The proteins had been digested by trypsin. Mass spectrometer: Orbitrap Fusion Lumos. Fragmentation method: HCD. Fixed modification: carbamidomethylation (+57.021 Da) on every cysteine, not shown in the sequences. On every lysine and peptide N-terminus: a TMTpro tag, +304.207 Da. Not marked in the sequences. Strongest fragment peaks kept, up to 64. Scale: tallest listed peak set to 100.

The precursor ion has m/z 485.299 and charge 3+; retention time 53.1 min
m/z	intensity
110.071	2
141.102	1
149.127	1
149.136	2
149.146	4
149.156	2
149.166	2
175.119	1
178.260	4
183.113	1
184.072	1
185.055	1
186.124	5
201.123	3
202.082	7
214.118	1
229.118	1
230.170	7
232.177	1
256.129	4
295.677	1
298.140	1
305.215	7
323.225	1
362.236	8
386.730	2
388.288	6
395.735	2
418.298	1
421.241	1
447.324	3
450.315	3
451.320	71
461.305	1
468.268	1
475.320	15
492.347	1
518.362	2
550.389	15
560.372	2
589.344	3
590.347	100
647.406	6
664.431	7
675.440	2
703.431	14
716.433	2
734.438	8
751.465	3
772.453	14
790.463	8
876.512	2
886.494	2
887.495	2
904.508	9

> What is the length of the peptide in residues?
Residues: 8.

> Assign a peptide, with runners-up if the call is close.
1. GLDISNVK (0.99)

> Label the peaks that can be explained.
- 183.113: internal IS-H2O
- 184.072: internal SN-H2O
- 186.124: internal NV-CO
- 201.123: internal IS
- 202.082: internal SN
- 214.118: internal NV
- 229.118: internal LD
- 305.215: tag ion
- 362.236: b1
- 447.324: a2
- 451.320: y1
- 475.320: b2
- 550.389: y2
- 590.347: b3
- 647.406: y3-NH3
- 664.431: y3
- 675.440: a4
- 703.431: b4
- 734.438: y4-NH3
- 751.465: y4
- 772.453: b5-H2O
- 790.463: b5
- 876.512: a6
- 886.494: b6-H2O
- 887.495: b6-H2O 13C
- 904.508: b6

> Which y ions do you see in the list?
y1, y2, y3 and y4.

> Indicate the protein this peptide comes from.
Putative ATP-dependent RNA helicase Pl10 (D1Pas1, P16381), residues 503 to 510 (shared; other genes: 2).